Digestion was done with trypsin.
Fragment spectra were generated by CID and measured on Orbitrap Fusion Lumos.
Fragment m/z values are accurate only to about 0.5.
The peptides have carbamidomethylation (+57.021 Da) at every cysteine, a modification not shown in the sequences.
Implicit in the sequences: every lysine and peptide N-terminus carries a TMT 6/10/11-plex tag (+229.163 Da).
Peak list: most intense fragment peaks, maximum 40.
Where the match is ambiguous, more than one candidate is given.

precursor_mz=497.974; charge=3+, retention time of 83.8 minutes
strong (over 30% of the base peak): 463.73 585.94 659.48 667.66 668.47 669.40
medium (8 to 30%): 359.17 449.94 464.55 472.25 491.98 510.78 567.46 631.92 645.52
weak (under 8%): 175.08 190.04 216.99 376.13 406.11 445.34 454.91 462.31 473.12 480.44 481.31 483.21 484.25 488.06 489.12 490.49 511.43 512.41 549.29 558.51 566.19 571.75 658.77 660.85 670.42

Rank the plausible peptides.
ELPKPFFR
Probability correct: 99%

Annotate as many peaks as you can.
y1 (175.08); y4 (566.19); y5^2+ (462.31); y6^2+ (510.78); y7^2+ (567.46); b1 (359.17); b2 (472.25); b4^2+ (463.73); b6^2+ (585.94); b7^2+ (659.48); precursor-H2O^3+ (491.98); b2 isotope (473.12)

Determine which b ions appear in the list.
b1, b2, b4, b6 and b7.